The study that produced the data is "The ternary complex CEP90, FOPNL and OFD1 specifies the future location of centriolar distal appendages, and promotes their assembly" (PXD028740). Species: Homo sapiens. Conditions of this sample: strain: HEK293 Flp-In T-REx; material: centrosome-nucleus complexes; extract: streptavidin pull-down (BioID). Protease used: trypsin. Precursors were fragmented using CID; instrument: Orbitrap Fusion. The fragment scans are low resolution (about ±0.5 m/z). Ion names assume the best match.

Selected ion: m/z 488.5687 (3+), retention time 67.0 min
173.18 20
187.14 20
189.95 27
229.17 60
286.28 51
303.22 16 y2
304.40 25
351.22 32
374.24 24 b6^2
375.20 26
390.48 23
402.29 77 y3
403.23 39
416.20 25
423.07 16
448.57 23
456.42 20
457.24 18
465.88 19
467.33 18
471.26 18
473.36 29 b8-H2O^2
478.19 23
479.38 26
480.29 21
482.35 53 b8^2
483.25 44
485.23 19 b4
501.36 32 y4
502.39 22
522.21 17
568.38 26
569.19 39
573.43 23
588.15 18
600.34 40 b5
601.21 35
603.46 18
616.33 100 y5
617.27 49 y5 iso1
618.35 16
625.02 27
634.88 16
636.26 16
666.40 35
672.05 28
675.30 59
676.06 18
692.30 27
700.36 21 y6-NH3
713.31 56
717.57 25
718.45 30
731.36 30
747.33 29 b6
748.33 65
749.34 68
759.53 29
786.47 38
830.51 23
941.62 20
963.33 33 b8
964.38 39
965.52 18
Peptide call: FHAEDFTDVVQR
Match confidence: firm
Modifications: none
Molecular formula: C65H94N18O21
Calculated mass: 1462.6841 Da
Precursor error: +0.1 ppm
Explained intensity: 26%
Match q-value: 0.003
From protein: Lysine-specific demethylase 9 (RSBN1, Q5VWQ0)
Organism: Homo sapiens